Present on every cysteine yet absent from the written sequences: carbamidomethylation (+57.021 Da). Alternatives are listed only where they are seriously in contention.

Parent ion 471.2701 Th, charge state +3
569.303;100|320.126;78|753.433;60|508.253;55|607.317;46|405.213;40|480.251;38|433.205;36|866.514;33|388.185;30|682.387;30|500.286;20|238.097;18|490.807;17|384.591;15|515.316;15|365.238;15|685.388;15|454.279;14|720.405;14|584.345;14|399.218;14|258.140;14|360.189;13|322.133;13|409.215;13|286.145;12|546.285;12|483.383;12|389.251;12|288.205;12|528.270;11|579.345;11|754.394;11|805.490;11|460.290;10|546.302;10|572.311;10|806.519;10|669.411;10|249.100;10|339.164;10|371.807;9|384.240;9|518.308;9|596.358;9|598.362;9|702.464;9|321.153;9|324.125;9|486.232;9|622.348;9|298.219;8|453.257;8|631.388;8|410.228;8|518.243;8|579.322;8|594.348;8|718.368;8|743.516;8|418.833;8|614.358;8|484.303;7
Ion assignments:
y4 454.279
y5 +D 569.303
y6 +L 682.387
y7 +A 753.433
y8 +L 866.514
b3 +FGD 320.126
b4 +I 433.205
b5 +L 546.285
a4 405.213
Best match: FGDILLALDAHVK
Posterior probability: 99%
Alternative assignments: none
Mass error: +1.0 ppm
Intensity explained: 36%
Cleavages seen: 7 of 12
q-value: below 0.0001
Protein's organism: Caulobacter vibrioides
Measured neutral mass: 1410.788 Da

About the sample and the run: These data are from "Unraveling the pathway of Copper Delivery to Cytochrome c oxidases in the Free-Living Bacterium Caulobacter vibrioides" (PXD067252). The sample was obtained from Caulobacter vibrioides NA1000. Sample details: strain: NA1000; material: whole cells. The protein sample was treated with trypsin for digestion. MS instrument: timsTOF Pro.